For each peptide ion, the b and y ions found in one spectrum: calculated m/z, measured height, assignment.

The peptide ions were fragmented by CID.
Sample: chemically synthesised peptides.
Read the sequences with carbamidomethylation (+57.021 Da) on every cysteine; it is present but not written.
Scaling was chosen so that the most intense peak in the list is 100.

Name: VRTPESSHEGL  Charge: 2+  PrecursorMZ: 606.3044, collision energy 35
256.177 3 b2
318.166 2 y3
357.224 4 b3
447.725 32 b8^2
455.225 8 y4
512.246 100 b9^2
540.757 82 b10^2
542.257 12 y5
556.770 2 y10^2
583.320 24 b5
629.289 9 y6
670.352 8 b6
757.384 19 b7
758.332 7 y7
855.384 7 y8
894.443 35 b8
956.432 7 y9

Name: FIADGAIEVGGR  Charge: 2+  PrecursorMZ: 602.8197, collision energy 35
261.160 29 b2
289.162 14 y3
315.682 7 y6^2
388.230 14 y4
447.224 21 b4
472.743 14 y10^2
504.245 14 b5
517.273 43 y5
529.285 14 y11^2
575.282 43 b6
630.357 43 y6
688.366 21 b7
701.394 14 y7
758.416 29 y8
817.409 14 b8
873.442 36 y9
916.477 14 b9
944.480 100 y10

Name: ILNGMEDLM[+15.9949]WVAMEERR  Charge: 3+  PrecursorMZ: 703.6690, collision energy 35
227.175 4 b2
341.218 2 b3
612.287 1 y9^2
658.323 1 b6
668.829 2 y10^2
726.342 3 y11^2
791.383 11 y6
856.384 7 y13^2
884.894 24 y14^2
886.434 9 b8
890.451 2 y7
941.916 100 y15^2
998.458 8 y16^2

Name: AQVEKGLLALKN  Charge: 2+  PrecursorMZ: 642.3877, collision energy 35
200.103 12 b2
261.156 11 y2
299.171 6 b3
364.737 5 y7^2
374.240 12 y3
428.214 17 b4
428.784 6 y8^2
445.277 17 y4
455.771 8 b9^2
493.306 11 y9^2
512.313 12 b10^2
542.840 24 y10^2
556.309 15 b5
558.361 20 y5
576.361 80 b11^2
606.869 24 y11^2
613.330 23 b6
671.445 3 y6
726.414 17 b7
728.466 21 y7
839.499 24 b8
856.561 20 y8
910.536 38 b9
985.604 18 y9
1023.620 100 b10
1084.672 17 y10
1151.715 5 b11